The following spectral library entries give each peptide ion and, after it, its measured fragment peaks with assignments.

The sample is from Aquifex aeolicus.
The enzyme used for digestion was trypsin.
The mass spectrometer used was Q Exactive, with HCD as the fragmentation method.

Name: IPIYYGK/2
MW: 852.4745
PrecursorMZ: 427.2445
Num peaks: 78
159.092 40
159.112 2
171.113 31
173.128 4
175.119 3
182.084 1
183.149 58 a2
186.124 5 y2-H2O
187.072 3
187.087 4
187.107 3 y2-NH3
201.123 6
204.134 24 y2
211.144 30 b2
229.119 2
244.167 1
249.160 3 internal IY-CO
253.130 2
261.625 1
263.969 1
274.187 2
277.155 4 internal IY
279.134 5
286.141 2
292.165 3
296.671 1
299.139 5 internal YY-CO
302.114 6
310.176 38
322.155 8
327.135 4 internal YY
345.158 2
350.148 3
355.140 7
361.221 2
367.151 2
367.197 35 y3
367.241 2
370.703 99 y6++
373.151 33
374.207 19 internal PIY
384.156 2 internal YYG
385.235 2
387.275 2
397.703 2
402.171 2
403.234 3
440.215 2 internal IYY
469.241 1
479.233 2
481.727 2
488.314 1
490.206 3
495.226 2
496.255 30
501.248 2
508.220 5
509.276 5
513.380 1
530.261 82 y4
536.214 6
537.271 4 internal PIYY
566.301 4
572.088 1
594.285 2
603.290 2
611.283 15
624.379 2
626.366 2
643.346 44 y5
657.332 4
664.306 2
682.319 100
683.204 2
722.388 2
738.380 2
740.397 60 y6
781.384 9
How sure: confident, 99%

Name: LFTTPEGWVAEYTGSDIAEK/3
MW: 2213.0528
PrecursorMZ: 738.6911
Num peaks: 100
157.097 4
159.092 23 Imm-W
167.019 5
171.112 8 internal VA
173.093 7 internal AE-CO
175.120 6
185.092 12
185.165 4
192.101 5
199.107 7 internal TP
201.087 22 internal AE
201.123 5
215.139 5
227.102 11 internal PE
233.165 46 a2
237.123 9 internal YT-CO
243.134 4
244.109 7 internal GW
247.107 6 internal YT-H2O
258.142 9 y2-H2O
261.160 28 b2
265.118 14 internal YT
276.155 11 y2
284.124 14 internal PEG
300.156 9 internal TTP
301.149 6
344.197 8 b3-H2O
347.192 27 y3
361.138 5 internal TGSD
362.207 6 b3
401.701 4 y8-H2O++
410.707 5 y8++
442.210 14
445.245 15 b4-H2O
446.254 4
456.248 10
460.277 19 y4
463.254 4 b4
470.204 19 internal PEGW
474.218 5
483.230 4 y9-H2O++
541.280 7
543.330 11
545.255 5
552.295 7
569.270 15 internal PEGWV
575.308 10 y5
583.278 6
637.277 4
640.309 9 internal PEGWVA
662.337 20 y6
670.311 4
672.304 4
681.377 4
705.032 4
719.356 100 y7
728.357 8 b7-H2O
729.386 20
746.375 6 b7
753.366 4
763.392 4
769.351 12
771.368 5
802.396 6 y8-H2O
813.399 5
815.400 4
819.358 5
820.404 86 y8
837.361 4
867.406 6 y16-H2O++
870.417 4
876.409 8 y16++
884.447 4
892.454 10
896.430 9
904.446 5
914.443 20 b8-H2O
918.429 5
932.452 18 b8
965.460 9 y9-H2O
966.420 8
967.436 4
980.468 8
983.468 59 y9
995.492 4
1013.508 12 b9-H2O
1020.505 4
1031.522 10 b9
1066.531 4
1084.548 6 b10-H2O
1094.501 11 y10-H2O
1102.552 6 b10
1112.511 33 y10
1134.543 4
1147.542 4
1165.542 10 y11-H2O
1183.547 47 y11
1213.585 7 b11-H2O
1231.602 8 b11
1282.606 10 y12
How sure: confident, 99%

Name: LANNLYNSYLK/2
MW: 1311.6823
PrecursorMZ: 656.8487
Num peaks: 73
157.134 50 a2
169.133 32
171.113 6
175.118 13
178.049 12
184.072 7
185.129 37 b2
186.087 22
193.959 6
197.128 24
199.106 7
199.181 10
200.140 9
204.134 23
211.144 14
215.139 12
219.150 7
223.109 7
224.106 7
229.093 28
229.114 9
234.124 12
235.144 9
249.160 13
251.102 11
260.197 26 y2
265.118 7
299.170 13 b3
317.217 23
341.171 32
351.168 7
368.193 18
379.233 17
385.218 8 a4
396.190 12 b4-NH3
397.244 20
413.219 11 b4
423.259 15 y3
498.300 13
505.241 8 internal NNLY
510.287 20 y4
546.242 9
550.777 10
600.823 14
605.289 8
612.346 44
613.243 8
615.281 9
616.301 8
624.336 36 y5
628.378 65
638.363 27
639.348 10
676.315 10
787.397 100 y6
798.860 14
830.859 15
867.451 18
876.945 10
880.404 14
900.479 43 y7
928.911 11
940.442 12
966.523 10
997.508 9 y8-NH3
1014.527 25 y8
1053.560 12
1111.546 17 y9-NH3
1128.568 56 y9
1156.501 10
1195.397 9
1199.611 25 y10
1210.581 12
How sure: confident, 99%

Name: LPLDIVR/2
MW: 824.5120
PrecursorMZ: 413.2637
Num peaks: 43
157.134 5
161.570 3
175.118 23 y1
183.112 16
183.149 44 a2
197.129 5
200.139 5
201.123 9 internal LD-CO
210.717 4
211.144 18 b2
222.934 9
229.118 5 internal LD
233.165 15
243.108 5
244.166 5
246.180 6
251.102 11
267.150 5
268.151 9
283.144 4
288.206 5
310.178 7
326.171 8 internal PLD
339.167 6
356.721 100 y6++
373.022 4
387.272 20 y3
396.204 6
401.697 5
487.326 5
490.585 4
502.298 61 y4
514.318 6
532.274 4
565.271 31
583.324 6
598.362 5
600.391 8
615.381 76 y5
678.360 6
697.320 5
712.434 45 y6
729.438 5
How sure: confident, 98%